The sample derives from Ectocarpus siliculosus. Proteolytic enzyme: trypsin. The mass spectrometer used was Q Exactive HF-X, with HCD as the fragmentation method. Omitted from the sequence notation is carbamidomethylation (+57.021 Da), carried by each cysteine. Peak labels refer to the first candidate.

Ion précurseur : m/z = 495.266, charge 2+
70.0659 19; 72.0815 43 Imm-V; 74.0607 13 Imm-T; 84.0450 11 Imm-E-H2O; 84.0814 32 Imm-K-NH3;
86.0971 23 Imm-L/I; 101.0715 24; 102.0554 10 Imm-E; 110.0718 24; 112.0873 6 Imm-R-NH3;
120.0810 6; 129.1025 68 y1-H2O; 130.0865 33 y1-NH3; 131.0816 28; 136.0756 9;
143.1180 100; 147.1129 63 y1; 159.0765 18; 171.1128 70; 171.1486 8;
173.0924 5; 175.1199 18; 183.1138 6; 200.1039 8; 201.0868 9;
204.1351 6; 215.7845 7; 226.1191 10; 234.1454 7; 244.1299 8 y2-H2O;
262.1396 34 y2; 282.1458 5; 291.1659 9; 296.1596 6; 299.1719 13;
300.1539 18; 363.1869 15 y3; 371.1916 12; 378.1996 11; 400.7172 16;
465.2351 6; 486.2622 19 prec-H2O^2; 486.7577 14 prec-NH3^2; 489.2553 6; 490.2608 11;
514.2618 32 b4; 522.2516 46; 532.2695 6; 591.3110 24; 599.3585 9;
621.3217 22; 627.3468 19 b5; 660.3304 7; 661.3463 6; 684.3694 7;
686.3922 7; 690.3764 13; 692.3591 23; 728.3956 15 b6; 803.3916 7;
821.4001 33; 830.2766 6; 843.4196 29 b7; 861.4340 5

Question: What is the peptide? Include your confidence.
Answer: RVEEITDK (near certain, 99%)
Probable co-eluting peptide: AVEAVGSSSGK, charge 2, m/z 496.26; its peaks: b2 171.1128, y2 204.1351, y3 291.1659, b3 300.1539, b4 371.1916, y4 378.1996, y6 522.2516, y7 621.3217, y8 692.3591, y9 821.4001